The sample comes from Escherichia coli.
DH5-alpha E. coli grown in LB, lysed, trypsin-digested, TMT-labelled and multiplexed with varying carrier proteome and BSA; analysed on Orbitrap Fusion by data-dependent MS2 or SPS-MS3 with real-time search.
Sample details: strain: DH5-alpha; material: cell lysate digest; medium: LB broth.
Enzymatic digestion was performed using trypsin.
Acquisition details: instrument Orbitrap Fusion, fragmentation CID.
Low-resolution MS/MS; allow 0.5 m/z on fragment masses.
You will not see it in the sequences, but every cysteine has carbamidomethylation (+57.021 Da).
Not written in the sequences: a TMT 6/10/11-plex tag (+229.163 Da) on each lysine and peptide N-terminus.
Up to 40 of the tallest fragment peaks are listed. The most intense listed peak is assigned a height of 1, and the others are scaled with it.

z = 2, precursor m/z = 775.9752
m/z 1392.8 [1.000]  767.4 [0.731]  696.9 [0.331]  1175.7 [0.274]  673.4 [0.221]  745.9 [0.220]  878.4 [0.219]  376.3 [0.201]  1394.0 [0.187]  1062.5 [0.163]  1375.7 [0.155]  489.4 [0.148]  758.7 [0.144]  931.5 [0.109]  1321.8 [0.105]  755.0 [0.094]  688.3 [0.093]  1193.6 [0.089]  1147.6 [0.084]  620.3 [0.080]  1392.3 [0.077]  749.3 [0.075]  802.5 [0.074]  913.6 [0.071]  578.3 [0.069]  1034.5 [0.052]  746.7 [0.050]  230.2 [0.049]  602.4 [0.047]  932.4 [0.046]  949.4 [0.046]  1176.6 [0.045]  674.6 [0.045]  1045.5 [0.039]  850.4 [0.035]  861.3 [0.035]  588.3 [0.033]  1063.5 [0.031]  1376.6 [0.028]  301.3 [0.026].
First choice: AYREEAIIK, 99%
Mods: only the fixed ones
Elemental formula: C65[13C]8H121N15[15N]2O19
Precursor error: +8.0 ppm
Protein's organism: Escherichia coli
Measured neutral mass: 1549.936 Da
Explained peaks: 301.3 is b1, 376.3 is y1, 489.4 is y2, 588.3 is b8++, 620.3 is b3, 673.4 is y4, 674.6 is y4 iso1, 749.3 is b4, 767.4 is p-H2O++, 802.5 is y5, 850.4 is a5, 861.3 is b5-NH3, 878.4 is b5, 913.6 is y6-H2O, 931.5 is y6, 949.4 is b6, 1034.5 is a7, 1045.5 is b7-NH3, 1062.5 is b7, 1063.5 is b7 iso1, 1147.6 is a8, 1175.7 is b8, 1176.6 is b8 iso1